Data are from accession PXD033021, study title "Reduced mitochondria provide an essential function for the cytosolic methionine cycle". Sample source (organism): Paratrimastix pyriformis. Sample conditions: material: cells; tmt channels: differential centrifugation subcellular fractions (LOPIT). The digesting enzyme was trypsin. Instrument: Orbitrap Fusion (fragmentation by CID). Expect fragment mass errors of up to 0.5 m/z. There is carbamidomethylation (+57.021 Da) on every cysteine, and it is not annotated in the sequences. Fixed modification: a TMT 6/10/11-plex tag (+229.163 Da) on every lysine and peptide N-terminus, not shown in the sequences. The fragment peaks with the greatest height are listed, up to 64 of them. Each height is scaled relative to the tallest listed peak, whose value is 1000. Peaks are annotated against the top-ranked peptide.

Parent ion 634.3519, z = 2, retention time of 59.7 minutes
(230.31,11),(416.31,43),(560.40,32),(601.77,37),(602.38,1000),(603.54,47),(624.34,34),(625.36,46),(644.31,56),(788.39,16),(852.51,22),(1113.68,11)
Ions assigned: 644.31 [b4]; 625.36 [precursor-H2O^2]; 416.31 [b2]; 624.34 [y3]; 852.51 [y5]
Matches:
1. ADIDM[+15.9949]TK, fairly confident, 90%
PTMs: oxidation on M5
Formula: C48[13C]8H96N10[15N]2O18S
Mass error: -0.2 ppm
Species: Paratrimastix pyriformis
Order not fixed by the main ion series: A1-D2, I3-D4, M5-K7